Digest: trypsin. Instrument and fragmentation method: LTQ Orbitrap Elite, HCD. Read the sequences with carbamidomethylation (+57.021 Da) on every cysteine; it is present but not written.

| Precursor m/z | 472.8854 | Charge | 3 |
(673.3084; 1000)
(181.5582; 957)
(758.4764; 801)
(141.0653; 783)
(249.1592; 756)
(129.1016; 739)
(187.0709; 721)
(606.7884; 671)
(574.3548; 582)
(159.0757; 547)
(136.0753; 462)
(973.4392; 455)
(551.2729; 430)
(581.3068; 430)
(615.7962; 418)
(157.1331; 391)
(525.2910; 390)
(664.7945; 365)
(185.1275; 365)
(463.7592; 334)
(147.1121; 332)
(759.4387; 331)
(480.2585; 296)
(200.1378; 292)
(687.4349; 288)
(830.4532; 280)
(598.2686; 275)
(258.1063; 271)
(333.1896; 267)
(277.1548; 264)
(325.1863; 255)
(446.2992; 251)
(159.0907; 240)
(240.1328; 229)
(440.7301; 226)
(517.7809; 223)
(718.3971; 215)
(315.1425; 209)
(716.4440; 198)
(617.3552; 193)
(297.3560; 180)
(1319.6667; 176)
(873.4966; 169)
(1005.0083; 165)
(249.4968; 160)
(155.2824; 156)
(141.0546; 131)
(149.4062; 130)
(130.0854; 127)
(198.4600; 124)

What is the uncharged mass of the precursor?
Applying (m/z − 1.00728) × 3 yields 1415.634 Da.

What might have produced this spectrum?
{"ADEKYNDTFWK": 0.99}

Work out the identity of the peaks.
147.1121 -> y1 | 333.1896 -> y2 | 480.2585 -> y3 | 581.3068 -> y4 | 973.4392 -> y7 | 551.2729 -> y8^2+ | 615.7962 -> y9^2+ | 673.3084 -> y10^2+ | 187.0709 -> b2 | 129.1016 -> y1-H2O | 130.0854 -> y1-NH3 | 606.7884 -> y9-H2O^2+ | 664.7945 -> y10-NH3^2+ | 159.0757 -> a2 | 136.0753 -> immonium Y | 159.0907 -> immonium W